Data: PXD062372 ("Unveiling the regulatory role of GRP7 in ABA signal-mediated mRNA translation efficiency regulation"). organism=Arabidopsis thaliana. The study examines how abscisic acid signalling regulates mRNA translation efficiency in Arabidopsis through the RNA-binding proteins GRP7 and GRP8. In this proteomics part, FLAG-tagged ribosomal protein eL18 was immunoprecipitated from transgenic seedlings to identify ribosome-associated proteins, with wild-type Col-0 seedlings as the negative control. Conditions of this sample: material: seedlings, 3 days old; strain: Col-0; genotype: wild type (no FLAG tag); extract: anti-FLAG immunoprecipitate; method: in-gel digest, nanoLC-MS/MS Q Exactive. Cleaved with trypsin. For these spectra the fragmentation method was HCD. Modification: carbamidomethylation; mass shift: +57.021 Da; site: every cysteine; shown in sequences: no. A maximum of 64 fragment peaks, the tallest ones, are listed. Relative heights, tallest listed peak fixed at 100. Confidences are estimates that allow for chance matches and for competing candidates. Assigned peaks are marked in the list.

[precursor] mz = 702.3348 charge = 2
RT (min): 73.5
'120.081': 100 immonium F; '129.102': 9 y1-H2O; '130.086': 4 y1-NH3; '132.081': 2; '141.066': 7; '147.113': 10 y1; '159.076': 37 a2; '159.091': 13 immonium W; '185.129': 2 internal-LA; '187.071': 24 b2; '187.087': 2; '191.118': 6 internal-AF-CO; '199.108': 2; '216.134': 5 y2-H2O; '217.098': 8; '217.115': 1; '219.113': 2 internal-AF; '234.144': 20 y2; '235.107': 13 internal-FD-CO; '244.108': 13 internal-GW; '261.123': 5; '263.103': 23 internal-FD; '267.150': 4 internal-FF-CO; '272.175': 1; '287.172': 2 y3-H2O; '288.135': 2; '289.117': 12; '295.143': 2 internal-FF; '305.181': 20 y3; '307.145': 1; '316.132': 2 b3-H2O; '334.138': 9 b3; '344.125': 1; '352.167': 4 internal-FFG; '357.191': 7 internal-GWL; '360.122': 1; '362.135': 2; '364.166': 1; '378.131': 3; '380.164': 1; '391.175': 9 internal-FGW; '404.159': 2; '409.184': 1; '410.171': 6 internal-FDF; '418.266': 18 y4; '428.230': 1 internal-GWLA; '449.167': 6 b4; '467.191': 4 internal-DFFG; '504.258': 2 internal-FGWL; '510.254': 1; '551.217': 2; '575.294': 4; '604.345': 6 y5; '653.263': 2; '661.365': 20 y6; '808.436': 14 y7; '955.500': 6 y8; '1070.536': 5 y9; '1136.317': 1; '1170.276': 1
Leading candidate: DAFDFFGWLASK - 0.99
Modified residues: none; Chemical formula: C69H90N14O18; Bond coverage: 10 of 11; Precursor neutral mass: 1402.655 Da; Residues the ladder does not order: D1-A2